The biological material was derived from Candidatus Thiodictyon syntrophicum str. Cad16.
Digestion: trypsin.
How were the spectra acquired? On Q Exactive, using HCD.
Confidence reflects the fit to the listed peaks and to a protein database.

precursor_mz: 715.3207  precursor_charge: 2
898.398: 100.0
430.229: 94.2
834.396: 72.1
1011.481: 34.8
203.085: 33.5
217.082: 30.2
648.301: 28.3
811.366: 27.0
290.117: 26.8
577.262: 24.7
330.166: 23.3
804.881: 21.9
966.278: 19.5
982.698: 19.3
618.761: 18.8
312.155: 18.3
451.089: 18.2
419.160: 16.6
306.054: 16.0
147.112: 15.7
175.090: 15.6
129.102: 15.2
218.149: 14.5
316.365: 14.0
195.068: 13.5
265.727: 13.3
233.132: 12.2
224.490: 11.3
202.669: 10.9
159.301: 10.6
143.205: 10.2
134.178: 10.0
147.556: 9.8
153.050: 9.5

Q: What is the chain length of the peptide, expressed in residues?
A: 13 residues.

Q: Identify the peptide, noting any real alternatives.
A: MASELSYAM[Oxidation]PDAK
Chance of being right: 99%
Also possible: n/a

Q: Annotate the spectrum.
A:
y1-H2O: 129.102
y1: 147.112
a2: 175.090
b2: 203.085
internal SE: 217.082
y2: 218.149
b3: 290.117
internal SEL-H2O: 312.155
internal SEL: 330.166
b4: 419.160
y4: 430.229
y5: 577.262
y6: 648.301
y7: 811.366
y8-CH4SO: 834.396
y8: 898.398
y9: 1011.481